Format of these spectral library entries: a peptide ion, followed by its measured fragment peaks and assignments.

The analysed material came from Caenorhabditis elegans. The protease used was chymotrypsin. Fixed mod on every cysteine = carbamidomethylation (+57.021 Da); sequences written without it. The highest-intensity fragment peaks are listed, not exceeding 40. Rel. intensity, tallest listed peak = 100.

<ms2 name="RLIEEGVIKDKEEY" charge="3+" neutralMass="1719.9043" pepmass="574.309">
<Mz>698.384 797.452 769.458 811.384 210.025 512.320 303.145 199.180 910.536 374.128 182.081 882.543 921.453 691.288 620.250 489.210 683.289 1281.724 1392.786 457.088 244.129 200.139 293.113 924.469 630.310 240.134 227.175 483.257 613.367 145.061 1153.660 670.390 212.041 788.433 226.118 338.182 165.055 324.130 383.277 1003.315</Mz>
<RelativeIntensity>100 64 37 35 34 27 26 25 23 23 22 20 20 19 18 18 17 17 16 16 14 12 12 12 12 11 10 10 10 10 10 10 9 9 9 9 8 8 8 8</RelativeIntensity>
<ann>"b6" "b7" "a7" "y6" "" "b4" "" "int. LI-CO" "b8" "" "y1" "a8" "" "" "" "" "y5" "" "b12-H2O" "" "int. KD" "" "y2-H2O" "y7" "" "" "int. LI" "" "" "" "b10" "a6" "" "" "" "" "" "" "b3" ""</ann>
</ms2>
How sure: 99%

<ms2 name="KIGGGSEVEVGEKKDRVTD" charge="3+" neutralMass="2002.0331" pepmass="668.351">
<Mz>1761.865 1047.546 1146.614 1874.952 1275.658 861.481 733.386 1374.726 1257.646 857.439 197.165 1743.856 490.264 605.291 1704.844 1646.839 990.524 932.519 370.137 1986.026 616.260 728.396 1503.769 388.148 487.217 469.206 242.187 1856.938 1628.830 1590.804 1160.630 224.176 459.222 598.249 214.192 1031.586 1029.533 1610.819 1499.784 1759.924</Mz>
<RelativeIntensity>100 62 42 37 32 24 22 19 17 14 13 13 12 12 11 8 8 7 7 7 7 7 6 6 5 5 5 5 5 5 4 4 4 4 4 4 4 3 3 3</RelativeIntensity>
<ann>"y17" "y9" "y10" "y18" "y11" "y7" "y6" "y12" "y11-H2O" "b9" "" "y17-H2O" "y4" "y5" "y16" "" "y8" "" "" "" "" "b8" "y13" "" "" "" "b2" "y18-H2O" "" "y14" "" "b2-H2O" "" "" "a2" "" "y9-H2O" "" "" ""</ann>
</ms2>
How sure: 99%

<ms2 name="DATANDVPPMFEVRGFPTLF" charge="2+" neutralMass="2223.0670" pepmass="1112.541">
<Mz>1537.788 1440.737 270.109 936.531 402.162 341.146 288.119 301.114 1636.855 588.227 1212.645 230.077 1519.781 1390.719 1033.531 1343.686 1065.572 570.217 1372.708 1016.505 602.265 477.272 1259.629 187.071 857.436 1493.762 1061.525 1719.824 181.097 553.191 173.092 355.162 1044.502 1751.889 359.157 385.135 1241.613 279.171 473.200 815.411</Mz>
<RelativeIntensity>100 13 10 9 9 7 7 7 6 6 5 5 4 4 4 4 4 4 4 4 4 4 4 4 3 3 3 3 3 3 3 3 3 2 2 2 2 2 2 2</RelativeIntensity>
<ann>"y13" "y12" "b3-H2O" "y8" "int. TAND" "b4-H2O" "b3" "int. AND" "y14" "b6" "y10" "int. ND" "y13-H2O" "" "" "y11" "y9" "b6-H2O" "" "" "int. PPMFE" "y4" "" "b2" "" "" "" "" "" "" "int. AT" "" "" "y15" "b4" "" "" "y2" "b5" ""</ann>
</ms2>
How sure: 99%